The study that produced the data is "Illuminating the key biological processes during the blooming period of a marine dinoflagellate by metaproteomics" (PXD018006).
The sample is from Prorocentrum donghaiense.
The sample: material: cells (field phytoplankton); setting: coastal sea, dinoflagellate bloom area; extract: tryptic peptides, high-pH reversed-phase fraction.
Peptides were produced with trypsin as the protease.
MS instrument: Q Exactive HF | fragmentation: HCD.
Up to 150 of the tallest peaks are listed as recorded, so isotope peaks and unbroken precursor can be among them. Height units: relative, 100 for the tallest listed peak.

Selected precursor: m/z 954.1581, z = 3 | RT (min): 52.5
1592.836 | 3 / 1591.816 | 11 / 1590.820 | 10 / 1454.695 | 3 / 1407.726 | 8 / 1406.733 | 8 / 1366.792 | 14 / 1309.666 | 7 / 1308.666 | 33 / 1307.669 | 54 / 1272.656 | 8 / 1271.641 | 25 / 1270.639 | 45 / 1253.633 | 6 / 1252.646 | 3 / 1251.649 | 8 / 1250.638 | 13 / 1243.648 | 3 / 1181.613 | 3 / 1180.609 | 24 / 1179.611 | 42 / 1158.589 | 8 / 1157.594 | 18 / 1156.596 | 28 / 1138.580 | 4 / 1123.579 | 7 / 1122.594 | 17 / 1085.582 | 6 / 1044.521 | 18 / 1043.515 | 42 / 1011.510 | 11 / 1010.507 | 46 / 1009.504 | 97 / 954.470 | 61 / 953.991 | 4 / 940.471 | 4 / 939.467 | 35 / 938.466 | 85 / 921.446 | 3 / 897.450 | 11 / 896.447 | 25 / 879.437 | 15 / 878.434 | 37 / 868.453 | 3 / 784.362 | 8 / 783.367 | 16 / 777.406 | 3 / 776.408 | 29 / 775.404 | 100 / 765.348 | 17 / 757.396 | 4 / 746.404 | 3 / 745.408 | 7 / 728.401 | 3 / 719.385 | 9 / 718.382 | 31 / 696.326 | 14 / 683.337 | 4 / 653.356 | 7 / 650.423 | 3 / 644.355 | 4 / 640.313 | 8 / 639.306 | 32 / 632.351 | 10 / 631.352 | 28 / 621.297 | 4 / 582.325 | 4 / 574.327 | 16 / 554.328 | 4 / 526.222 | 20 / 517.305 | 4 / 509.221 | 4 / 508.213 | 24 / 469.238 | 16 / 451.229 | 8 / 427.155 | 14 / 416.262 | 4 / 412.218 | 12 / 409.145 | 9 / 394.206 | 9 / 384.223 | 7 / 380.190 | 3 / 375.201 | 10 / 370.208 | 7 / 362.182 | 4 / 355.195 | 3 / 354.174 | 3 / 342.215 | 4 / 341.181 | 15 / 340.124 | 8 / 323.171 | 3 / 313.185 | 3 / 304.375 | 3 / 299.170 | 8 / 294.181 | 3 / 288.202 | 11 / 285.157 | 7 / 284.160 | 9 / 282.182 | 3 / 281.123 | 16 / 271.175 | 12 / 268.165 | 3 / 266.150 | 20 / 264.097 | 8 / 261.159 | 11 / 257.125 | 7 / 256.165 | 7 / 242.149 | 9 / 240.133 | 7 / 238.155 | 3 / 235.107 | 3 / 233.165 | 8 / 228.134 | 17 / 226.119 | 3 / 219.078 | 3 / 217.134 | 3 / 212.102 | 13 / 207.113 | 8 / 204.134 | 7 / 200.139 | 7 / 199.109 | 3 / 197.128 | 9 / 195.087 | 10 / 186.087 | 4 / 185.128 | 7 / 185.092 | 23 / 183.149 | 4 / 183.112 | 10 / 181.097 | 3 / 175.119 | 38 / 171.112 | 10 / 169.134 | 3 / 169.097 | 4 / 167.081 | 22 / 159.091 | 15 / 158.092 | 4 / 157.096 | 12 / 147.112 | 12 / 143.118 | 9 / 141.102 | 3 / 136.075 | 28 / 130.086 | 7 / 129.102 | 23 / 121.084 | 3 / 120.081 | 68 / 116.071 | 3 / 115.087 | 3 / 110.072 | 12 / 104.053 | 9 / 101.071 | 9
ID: no confident match
Neutral mass: 2859.452 Da